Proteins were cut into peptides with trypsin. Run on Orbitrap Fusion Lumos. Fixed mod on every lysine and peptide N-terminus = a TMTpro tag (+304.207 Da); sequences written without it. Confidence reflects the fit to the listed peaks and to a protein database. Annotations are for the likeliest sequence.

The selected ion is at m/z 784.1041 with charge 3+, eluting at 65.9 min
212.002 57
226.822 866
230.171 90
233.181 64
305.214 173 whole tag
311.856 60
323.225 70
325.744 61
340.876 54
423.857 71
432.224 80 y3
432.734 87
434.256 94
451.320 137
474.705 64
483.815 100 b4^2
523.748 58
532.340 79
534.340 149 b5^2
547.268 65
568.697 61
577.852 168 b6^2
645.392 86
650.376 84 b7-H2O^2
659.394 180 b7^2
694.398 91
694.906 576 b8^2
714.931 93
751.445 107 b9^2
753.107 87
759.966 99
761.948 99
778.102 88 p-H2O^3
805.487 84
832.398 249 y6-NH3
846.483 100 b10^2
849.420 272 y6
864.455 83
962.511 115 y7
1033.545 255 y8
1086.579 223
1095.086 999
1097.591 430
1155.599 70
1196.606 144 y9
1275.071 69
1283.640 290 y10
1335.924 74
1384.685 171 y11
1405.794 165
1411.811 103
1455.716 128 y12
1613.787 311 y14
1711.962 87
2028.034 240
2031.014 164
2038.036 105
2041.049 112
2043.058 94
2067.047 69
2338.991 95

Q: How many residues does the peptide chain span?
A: A total of 15 residues.

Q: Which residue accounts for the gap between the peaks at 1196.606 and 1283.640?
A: The gap amounts to 87.034; the matching residue is serine (S) at residue mass 87.032.

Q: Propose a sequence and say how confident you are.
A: KGTATSYAIW[Trp->Kynurenin]NLQER
Confidence in the match: fairly high, 90%
Lower-ranked matches: -

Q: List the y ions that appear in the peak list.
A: y3, y6, y7, y8, y9, y10, y11, y12 and y14.

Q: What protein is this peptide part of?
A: Large ribosomal subunit assembly factor BipA (typA, Q6MRF0), residues 494 to 508.

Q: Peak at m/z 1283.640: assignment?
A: That peak, m/z 1283.640, is y10: the last 10 residues (SYAIWNLQER), charge 1+.

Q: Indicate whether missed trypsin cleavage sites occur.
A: 1 altogether: after K1.